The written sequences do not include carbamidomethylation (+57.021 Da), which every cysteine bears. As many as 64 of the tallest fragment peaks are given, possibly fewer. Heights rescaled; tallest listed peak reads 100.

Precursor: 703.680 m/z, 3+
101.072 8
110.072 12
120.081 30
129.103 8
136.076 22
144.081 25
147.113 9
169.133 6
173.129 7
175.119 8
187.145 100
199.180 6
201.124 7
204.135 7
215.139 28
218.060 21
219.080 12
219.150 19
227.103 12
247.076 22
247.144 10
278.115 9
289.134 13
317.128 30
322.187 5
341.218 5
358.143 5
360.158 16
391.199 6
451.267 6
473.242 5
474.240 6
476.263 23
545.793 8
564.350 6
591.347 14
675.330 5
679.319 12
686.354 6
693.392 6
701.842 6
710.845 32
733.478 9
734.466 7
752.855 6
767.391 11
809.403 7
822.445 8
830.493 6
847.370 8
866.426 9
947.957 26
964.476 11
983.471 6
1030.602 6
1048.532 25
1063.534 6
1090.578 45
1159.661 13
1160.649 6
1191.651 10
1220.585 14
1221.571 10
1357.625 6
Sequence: TLYNLFHGDPEEELLYR (firm)
Calculated monoisotopic mass: 2108.0215 Da
Explained intensity: 40%
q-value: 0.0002
Protein: TBC1 domain family member 8B (TBC1D8B, F1NGZ2)
Location: 999-1015
Protein's organism: Gallus gallus
Observed mass: 2108.018 Da
Residues the ladder does not order: T1-L2, G8-D9, P10-E11, L15-Y16
Peak identities: 187.145 is a2+ | 120.081 is imm. F | 215.139 is b2+ | 947.957 is y15++ | 1048.532 is y8+ | 136.076 is imm. Y | 1220.585 is y10+ | 679.319 is y11++ | 110.072 is imm. H | 866.426 is y14++ | 822.445 is y6+ | 175.119 is y1+ | 809.403 is y13++ | 1357.625 is y11+ | 752.855 is y12++ | 391.199 is int. LYN | 693.392 is y5+ | 564.350 is y4+ | 451.267 is y3+ | 474.240 is b4-H2O+

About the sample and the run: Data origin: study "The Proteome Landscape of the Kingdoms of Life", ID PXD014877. Recorded for this sample: organism: Gallus gallus; fraction: high-pH fraction 7. Proteins were digested with trypsin. The peptide ions were fragmented by HCD; the mass spectrometer was Q Exactive.